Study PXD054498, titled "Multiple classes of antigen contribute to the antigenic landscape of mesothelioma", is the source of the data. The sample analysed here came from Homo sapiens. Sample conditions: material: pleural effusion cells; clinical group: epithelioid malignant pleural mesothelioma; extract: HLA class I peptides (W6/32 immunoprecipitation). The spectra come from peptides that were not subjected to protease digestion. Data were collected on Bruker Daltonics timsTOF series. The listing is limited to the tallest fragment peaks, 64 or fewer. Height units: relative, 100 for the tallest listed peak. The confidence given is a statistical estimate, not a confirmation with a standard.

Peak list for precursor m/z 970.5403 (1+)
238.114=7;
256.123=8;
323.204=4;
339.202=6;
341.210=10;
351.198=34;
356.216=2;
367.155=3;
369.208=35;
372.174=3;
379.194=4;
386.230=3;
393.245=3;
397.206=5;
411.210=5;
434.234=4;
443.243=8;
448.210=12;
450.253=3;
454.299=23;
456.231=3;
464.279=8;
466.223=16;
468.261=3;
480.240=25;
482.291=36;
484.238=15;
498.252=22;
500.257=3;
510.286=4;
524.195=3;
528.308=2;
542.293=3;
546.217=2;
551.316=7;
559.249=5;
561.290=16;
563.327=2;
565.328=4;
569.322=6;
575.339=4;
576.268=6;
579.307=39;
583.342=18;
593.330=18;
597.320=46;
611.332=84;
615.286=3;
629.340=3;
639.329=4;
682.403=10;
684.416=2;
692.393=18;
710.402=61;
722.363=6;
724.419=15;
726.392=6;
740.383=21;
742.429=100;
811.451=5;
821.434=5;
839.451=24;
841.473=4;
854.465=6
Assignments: internal PAS-H2O 238.114, internal PAS 256.123, y3-H2O 356.216, a4 369.208, b4-H2O 379.194, b4 397.206, internal SLLE 443.243, b5-H2O 466.223, internal PASLL 482.291, b5 484.238, a6 569.322, b6-H2O 579.307, b6 597.320, internal PASLLE 611.332, a7 682.403, b7-H2O 692.393, b7 710.402, y7-H2O 724.419, y7 742.429, a8 811.451, b8-H2O 821.434, b8 839.451
Peptide: EVPASLLEL (near certain)
Mods: none | Theoretical neutral mass: 969.5383 Da | Precursor mass error: -5.4 ppm | Backbone bonds with an ion: 6 of 8 | Protein match: Leucine-rich repeat-containing protein 58 (LRRC58, Q96CX6) | Protein positions: 134-142 | Neutral mass: 969.533 Da | Residues whose order the peaks leave open: E1-V2, P3-A4